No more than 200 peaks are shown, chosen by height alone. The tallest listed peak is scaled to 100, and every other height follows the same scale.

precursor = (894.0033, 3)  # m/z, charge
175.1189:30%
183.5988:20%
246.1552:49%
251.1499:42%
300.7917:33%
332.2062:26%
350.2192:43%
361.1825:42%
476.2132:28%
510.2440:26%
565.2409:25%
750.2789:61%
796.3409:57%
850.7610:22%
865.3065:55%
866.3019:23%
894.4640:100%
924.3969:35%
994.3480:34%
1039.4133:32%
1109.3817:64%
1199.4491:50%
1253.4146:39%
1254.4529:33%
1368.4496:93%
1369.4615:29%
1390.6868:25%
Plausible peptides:
1. HLVC[Carbamidomethyl]NGDQDC[Carbamidomethyl]LDGSDEDNC[Carbamidomethyl]DDAR (confidence 99%)
PTMs: carbamidomethylation on C4, carbamidomethylation on C10 and carbamidomethylation on C19
Elemental formula: C100H154N34O47S3
Matched intensity: 75%
Bonds covered: 17 of 22
From protein: Complement C8 alpha chain (C8a, D3ZWD6)
Species: Rattus norvegicus
Fragment assignments: y1+ at 175.1189; y2+ at 246.1552; b2+ at 251.1499; b3-H2O+ at 332.2062; b3+ at 350.2192; y3+ at 361.1825; y4+ at 476.2132; b4+ at 510.2440; y6+ at 750.2789; b7+ at 796.3409; y7+ at 865.3065; b8+ at 924.3969; y8+ at 994.3480; b9+ at 1039.4133; y9+ at 1109.3817; b10+ at 1199.4491; y11+ at 1253.4146; y12+ at 1368.4496; y12+ isotope at 1369.4615

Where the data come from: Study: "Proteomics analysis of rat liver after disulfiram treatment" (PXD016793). The analysed material came from Rattus norvegicus. Sample details: strain: Sprague-Dawley; material: liver; treatment: disulfiram; dose: 100 mg/kg body weight; medium: standard diet; time: 12 weeks. The digesting enzyme was trypsin. The peptide ions were fragmented by HCD; the mass spectrometer was Q Exactive.